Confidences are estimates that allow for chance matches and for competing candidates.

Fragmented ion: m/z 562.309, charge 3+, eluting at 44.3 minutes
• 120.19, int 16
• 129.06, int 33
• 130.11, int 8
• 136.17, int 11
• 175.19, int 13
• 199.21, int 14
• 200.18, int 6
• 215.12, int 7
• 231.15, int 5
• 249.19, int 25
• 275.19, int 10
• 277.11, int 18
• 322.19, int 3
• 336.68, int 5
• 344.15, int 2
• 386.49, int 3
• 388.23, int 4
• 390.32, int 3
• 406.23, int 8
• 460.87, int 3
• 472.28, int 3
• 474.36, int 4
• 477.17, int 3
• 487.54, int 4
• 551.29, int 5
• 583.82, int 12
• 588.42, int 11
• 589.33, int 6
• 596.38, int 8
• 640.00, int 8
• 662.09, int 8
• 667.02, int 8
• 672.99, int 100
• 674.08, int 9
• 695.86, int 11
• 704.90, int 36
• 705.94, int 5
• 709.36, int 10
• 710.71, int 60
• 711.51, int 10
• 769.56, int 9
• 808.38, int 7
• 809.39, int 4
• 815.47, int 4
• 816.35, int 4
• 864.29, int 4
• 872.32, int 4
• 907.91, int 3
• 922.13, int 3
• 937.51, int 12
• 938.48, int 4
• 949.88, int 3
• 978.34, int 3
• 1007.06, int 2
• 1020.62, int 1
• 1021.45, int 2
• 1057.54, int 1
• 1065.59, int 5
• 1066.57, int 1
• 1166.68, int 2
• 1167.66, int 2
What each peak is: 275.19 [y(2)], 388.23 [y(3)], 551.29 [y(4)], 709.36 [y(6)], 808.38 [y(7)], 937.51 [y(8)], 1065.59 [y(9)], 1166.68 [y(10)], 583.82 [y(10) 2+], 704.90 [y(12) 2+], 769.56 [y(13) 2+], 277.11 [b(2)], 406.23 [b(3)], 129.06 [y(1)-H2O], 695.86 [y(12)-H2O 2+], 249.19 [a(2)], 120.19 [Imm-F], 136.17 [Imm-Y], 809.39 [y(7) iso1], 938.48 [y(8) iso1], 1066.57 [y(9) iso1], 1167.66 [y(10) iso1]
Candidate: FEEITKEVSAYIKK, near certain
PTMs: none | Theoretical neutral mass: 1683.9083 Da | Matched intensity: 41% | Cleavages seen: 11 of 13 | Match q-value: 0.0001 | Measured neutral mass: 1683.905 Da | Order taken from the database: S9-A10

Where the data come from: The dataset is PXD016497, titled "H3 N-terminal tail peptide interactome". Taxonomy: Xenopus laevis. Conditions of this sample: material: egg extract; extract: biotinylated H3.3 N-terminal tail peptide pull-down, streptavidin beads. Proteolysis: trypsin. Spectra were recorded on Orbitrap Fusion using HCD fragmentation. Expect fragment mass errors of up to 0.5 m/z.